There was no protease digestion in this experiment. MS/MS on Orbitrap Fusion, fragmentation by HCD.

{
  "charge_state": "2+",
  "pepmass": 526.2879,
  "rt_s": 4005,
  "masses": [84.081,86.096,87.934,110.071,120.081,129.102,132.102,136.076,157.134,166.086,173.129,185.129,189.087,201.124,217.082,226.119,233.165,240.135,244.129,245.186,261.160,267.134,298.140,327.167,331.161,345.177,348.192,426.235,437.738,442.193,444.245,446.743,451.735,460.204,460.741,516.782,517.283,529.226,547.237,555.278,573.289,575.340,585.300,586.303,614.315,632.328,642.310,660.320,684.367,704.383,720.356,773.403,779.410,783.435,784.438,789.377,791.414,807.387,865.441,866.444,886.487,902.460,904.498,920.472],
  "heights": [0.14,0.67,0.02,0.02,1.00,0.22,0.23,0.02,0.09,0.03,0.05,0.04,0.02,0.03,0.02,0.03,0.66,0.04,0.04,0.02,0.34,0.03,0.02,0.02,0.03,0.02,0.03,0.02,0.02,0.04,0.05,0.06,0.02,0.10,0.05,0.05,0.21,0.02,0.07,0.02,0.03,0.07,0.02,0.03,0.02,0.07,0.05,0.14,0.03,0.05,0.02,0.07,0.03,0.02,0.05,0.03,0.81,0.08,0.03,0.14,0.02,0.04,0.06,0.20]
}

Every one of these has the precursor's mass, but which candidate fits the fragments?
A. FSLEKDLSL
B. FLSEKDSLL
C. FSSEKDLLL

Option B. Count of matched b and y ions: 8 for A, 12 for B and 6 for C.

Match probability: 99%
What each peak is: y1 (132.10), y2 (245.19), y5 (575.34), y6 (704.38), y7 (791.41), y8 (904.50), b2 (261.16), b3 (348.19), b6 (720.36), b7 (807.39), b8 (920.47), b8(2+) (460.74), y7-18 (773.40), y8-18 (886.49), b7-18 (789.38), b8-18 (902.46), b8-18(2+) (451.74), a2 (233.17), precursor-18(2+) (517.28), int. LS-28 (173.13), int. SE-28 (189.09), int. LS (201.12), int. SE (217.08), int. KD (244.13), int. SEK-18 (327.17), int. KDS (331.16), int. SEK (345.18), int. KDSL (444.25), int. SEKD (460.20), Imm-K-17 (84.08), Imm-L/I (86.10), Imm-F (120.08)